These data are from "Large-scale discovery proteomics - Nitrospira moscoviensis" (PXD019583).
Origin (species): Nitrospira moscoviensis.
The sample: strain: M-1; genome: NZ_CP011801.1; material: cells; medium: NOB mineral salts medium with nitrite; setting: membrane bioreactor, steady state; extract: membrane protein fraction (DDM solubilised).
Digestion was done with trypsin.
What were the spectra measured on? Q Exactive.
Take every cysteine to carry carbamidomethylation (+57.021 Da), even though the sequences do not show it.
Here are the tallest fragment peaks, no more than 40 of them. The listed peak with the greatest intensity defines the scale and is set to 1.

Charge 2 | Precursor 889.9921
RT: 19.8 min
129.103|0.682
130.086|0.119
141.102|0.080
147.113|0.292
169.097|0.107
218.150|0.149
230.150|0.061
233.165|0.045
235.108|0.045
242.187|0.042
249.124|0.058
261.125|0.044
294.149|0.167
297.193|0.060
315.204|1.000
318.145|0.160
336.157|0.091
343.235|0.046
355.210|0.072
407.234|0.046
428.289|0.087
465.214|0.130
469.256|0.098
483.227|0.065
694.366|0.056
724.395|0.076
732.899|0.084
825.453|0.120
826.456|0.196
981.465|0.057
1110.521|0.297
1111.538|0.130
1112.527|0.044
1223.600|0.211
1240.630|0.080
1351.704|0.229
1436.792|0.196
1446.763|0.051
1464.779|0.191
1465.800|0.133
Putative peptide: [+27.9949]-IGRNPQTGEEIKIPAK
Posterior probability: 80%
Alternatives: n/a
Neutral mass: 1777.970 Da
Fragment ions:
129.103|0.682 (y1-H2O)
130.086|0.119 (y1-NH3)
141.102|0.080 (internal-PA-CO)
147.113|0.292 (y1)
169.097|0.107 (internal-PA)
218.150|0.149 (y2)
230.150|0.061 (n/a)
233.165|0.045 (n/a)
235.108|0.045 (n/a)
242.187|0.042 (internal-IK)
249.124|0.058 (n/a)
261.125|0.044 (n/a)
294.149|0.167 (n/a)
297.193|0.060 (y3-H2O)
315.204|1.000 (y3)
318.145|0.160 (n/a)
336.157|0.091 (n/a)
343.235|0.046 (n/a)
355.210|0.072 (b3)
407.234|0.046 (n/a)
428.289|0.087 (y4)
465.214|0.130 (n/a)
469.256|0.098 (b4)
483.227|0.065 (n/a)
694.366|0.056 (b6)
724.395|0.076 (b13-NH3^2)
732.899|0.084 (b13^2)
825.453|0.120 (n/a)
826.456|0.196 (n/a)
981.465|0.057 (b9)
1110.521|0.297 (b10)
1111.538|0.130 (n/a)
1112.527|0.044 (n/a)
1223.600|0.211 (b11)
1240.630|0.080 (n/a)
1351.704|0.229 (b12)
1436.792|0.196 (a13)
1446.763|0.051 (b13-H2O)
1464.779|0.191 (b13)
1465.800|0.133 (n/a)